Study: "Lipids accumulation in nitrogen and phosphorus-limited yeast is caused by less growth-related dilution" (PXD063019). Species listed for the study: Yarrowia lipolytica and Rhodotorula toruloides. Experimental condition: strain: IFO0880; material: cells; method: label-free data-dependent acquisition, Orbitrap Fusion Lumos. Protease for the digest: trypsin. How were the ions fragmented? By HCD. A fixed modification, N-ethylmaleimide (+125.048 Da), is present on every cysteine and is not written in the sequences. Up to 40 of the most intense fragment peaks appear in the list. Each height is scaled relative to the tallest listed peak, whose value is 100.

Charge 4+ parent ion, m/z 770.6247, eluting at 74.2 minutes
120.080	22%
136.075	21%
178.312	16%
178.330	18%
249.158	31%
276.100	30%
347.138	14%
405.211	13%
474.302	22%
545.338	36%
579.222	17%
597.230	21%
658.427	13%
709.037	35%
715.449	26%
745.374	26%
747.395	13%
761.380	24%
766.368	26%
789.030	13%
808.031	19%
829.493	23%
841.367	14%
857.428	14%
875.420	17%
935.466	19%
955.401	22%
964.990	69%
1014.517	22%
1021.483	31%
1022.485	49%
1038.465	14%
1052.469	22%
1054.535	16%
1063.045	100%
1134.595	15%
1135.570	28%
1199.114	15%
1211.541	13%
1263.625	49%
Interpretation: M[+15.9949]QAYSPFNPVGAQHHYTSAFNGLASIVR
Conf.: highly likely
Mods: oxidation on M1; Calculated monoisotopic mass: 3078.4770 Da; Precursor error: -2.4 ppm; Explained intensity: 64%; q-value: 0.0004; Order taken from the database: M1-Q2, P6-F7, G11-F20, S25-R28
Annotation: 120.080 -> imm. F, 136.075 -> imm. Y, 276.100 -> b2, 347.138 -> b3, 474.302 -> y4, 545.338 -> y5, 579.222 -> b5-H2O, 597.230 -> b5, 658.427 -> y6, 709.037 -> y20+++, 715.449 -> y7, 766.368 -> parent-NH3++++, 789.030 -> b21+++, 808.031 -> b22+++, 829.493 -> y8, 841.367 -> b7, 857.428 -> y24+++, 935.466 -> y26+++, 955.401 -> b8, 964.990 -> y18++, 1014.517 -> y19++, 1052.469 -> b9, 1054.535 -> y20-NH3++, 1063.045 -> y20++, 1211.541 -> b22++